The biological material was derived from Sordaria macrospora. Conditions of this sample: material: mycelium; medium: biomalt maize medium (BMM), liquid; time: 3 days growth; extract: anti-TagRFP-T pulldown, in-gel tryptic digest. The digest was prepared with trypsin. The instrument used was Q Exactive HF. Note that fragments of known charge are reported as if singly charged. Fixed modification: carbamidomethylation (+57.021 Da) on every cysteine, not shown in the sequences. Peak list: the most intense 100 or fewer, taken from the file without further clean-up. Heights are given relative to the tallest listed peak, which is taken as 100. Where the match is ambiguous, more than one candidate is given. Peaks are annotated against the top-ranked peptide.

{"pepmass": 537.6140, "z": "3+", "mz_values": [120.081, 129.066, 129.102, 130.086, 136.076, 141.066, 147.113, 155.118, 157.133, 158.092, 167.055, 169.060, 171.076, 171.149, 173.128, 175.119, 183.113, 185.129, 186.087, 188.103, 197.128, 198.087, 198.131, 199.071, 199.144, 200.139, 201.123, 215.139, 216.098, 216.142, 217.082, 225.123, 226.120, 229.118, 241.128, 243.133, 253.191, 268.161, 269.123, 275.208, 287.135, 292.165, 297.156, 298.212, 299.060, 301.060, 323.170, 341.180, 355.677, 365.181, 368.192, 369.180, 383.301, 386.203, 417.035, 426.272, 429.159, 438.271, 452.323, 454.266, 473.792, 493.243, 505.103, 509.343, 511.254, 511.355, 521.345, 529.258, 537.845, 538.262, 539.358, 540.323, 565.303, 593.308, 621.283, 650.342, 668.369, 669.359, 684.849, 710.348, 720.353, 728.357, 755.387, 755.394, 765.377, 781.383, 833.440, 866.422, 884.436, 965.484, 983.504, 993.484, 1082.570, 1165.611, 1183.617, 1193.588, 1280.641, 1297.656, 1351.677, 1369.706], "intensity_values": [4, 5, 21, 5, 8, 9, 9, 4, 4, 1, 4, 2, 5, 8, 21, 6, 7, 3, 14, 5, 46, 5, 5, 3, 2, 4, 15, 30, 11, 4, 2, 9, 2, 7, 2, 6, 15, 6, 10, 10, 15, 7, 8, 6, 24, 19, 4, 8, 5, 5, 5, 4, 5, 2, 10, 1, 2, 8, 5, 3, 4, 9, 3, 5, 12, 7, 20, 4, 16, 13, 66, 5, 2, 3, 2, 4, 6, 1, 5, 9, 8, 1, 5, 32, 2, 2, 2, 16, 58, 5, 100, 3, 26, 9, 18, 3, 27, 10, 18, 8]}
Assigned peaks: [(129.102, "y1-H2O"), (130.086, "y1-NH3"), (136.076, "Imm-Y"), (147.113, "y1"), (157.133, "internal LA-CO"), (158.092, "internal AN-CO"), (171.149, "internal VV-CO"), (173.128, "internal TV-CO"), (183.113, "internal TV-H2O"), (185.129, "internal LA"), (186.087, "internal AN"), (188.103, "internal NT-CO"), (198.087, "internal NT-H2O"), (199.071, "internal ES-H2O"), (199.144, "internal VV"), (201.123, "internal TV"), (215.139, "a2"), (216.098, "internal NT"), (216.142, "a2 M+1"), (217.082, "internal ES"), (225.123, "b2-H2O"), (229.118, "internal VE"), (243.133, "b2"), (269.123, "internal ANT-H2O"), (275.208, "y2"), (287.135, "internal ANT"), (292.165, "internal YK"), (386.203, "internal ANTV"), (438.271, "y3"), (511.254, "b5-H2O"), (529.258, "b5"), (650.342, "y5-H2O"), (668.369, "y5"), (684.849, "y12++"), (755.394, "y6"), (866.422, "y7-H2O"), (884.436, "y7"), (965.484, "y8-H2O"), (983.504, "y8"), (1082.570, "y9"), (1165.611, "y10-H2O"), (1183.617, "y10"), (1280.641, "y11-NH3"), (1297.656, "y11"), (1351.677, "y12-NH3")]
Proposed peptide: ELANTVVESETYKK
Estimated confidence: 99%
Modified residues: none; Theoretical neutral mass: 1609.8199 Da; Backbone bonds with an ion: 11 of 13; Taxon: Sordaria macrospora; Precursor neutral mass: 1609.820 Da; Order not fixed by the main ion series: E1-L2, E10-T11